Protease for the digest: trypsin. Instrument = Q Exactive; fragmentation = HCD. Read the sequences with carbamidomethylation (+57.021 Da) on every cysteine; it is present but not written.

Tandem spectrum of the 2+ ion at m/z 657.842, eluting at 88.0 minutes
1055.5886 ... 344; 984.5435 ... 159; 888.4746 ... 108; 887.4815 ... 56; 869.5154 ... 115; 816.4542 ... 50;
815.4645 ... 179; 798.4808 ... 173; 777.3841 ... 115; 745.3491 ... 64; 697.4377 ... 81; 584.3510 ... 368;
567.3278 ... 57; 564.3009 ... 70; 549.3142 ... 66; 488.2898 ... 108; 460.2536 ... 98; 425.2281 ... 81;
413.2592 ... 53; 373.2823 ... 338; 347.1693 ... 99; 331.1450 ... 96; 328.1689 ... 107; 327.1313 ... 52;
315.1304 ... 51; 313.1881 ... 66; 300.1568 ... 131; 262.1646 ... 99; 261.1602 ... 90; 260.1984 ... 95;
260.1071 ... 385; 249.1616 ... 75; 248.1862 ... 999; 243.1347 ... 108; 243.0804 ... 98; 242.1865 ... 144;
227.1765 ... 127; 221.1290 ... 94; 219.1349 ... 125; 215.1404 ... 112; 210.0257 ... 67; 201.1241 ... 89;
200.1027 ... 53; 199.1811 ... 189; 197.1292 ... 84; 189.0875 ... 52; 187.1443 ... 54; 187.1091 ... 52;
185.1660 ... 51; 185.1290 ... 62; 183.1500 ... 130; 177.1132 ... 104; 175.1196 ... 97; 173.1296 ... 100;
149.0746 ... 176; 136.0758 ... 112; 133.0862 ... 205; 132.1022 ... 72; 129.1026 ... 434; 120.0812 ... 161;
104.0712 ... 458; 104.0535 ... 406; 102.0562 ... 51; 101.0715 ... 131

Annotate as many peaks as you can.
m/z 101.0715: immonium Q
m/z 104.0535: immonium M
m/z 175.1196: y1
m/z 243.0804: b2-NH3
m/z 260.1071: b2
m/z 313.1881: internal LAQ
m/z 315.1304: internal QAD
m/z 331.1450: b3
m/z 567.3278: y5-NH3
m/z 584.3510: y5
m/z 697.4377: y6
m/z 798.4808: y7
m/z 869.5154: y8
m/z 984.5435: y9
m/z 1055.5886: y10

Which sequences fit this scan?
1. MQADATLPLAQR (90%)

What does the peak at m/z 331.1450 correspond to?
That's b3 at m/z 331.1450, in other words the first 3 residues (MQA), charge 1+.

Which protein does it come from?
Uncharacterized protein (AXG93_1615s1000, A0A176VUL2), residues 138 to 149.